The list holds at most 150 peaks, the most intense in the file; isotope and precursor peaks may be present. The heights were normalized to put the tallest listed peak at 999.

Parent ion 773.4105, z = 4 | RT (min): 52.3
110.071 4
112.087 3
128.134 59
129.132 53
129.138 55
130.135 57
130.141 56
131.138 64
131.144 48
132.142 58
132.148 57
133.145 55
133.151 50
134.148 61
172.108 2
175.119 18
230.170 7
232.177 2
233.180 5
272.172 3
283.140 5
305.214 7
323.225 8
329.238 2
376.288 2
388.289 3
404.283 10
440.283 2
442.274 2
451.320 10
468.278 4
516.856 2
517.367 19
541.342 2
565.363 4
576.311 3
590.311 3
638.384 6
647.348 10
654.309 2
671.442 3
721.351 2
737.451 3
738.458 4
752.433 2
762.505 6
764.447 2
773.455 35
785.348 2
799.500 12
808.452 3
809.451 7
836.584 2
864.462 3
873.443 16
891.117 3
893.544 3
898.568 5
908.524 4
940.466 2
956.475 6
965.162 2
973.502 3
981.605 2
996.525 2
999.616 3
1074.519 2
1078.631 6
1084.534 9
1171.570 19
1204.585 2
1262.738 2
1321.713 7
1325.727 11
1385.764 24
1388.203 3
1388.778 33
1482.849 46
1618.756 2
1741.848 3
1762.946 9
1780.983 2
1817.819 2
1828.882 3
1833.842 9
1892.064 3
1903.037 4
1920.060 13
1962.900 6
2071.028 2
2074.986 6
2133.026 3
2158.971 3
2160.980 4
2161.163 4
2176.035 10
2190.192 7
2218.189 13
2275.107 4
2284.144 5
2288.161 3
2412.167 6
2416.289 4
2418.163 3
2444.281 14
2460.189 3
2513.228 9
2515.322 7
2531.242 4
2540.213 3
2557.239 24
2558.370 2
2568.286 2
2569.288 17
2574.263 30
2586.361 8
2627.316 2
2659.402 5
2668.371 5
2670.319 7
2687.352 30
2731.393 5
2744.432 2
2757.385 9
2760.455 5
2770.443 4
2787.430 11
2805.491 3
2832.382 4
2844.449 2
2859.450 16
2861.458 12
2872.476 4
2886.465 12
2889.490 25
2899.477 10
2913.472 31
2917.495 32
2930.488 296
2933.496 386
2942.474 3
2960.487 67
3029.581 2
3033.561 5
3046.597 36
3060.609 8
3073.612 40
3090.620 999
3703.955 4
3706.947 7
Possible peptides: none found
Neutral mass: 3089.613 Da

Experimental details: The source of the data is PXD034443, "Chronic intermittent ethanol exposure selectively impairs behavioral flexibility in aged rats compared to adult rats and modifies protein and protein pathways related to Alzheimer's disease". Species: Rattus norvegicus. Sample conditions: material: hippocampus; time: aged (70 weeks old at start); tmt mix: ethanol gavage and water gavage rats; fraction: 8. Digestion enzyme: trypsin. Mass spectrometer: Q Exactive HF.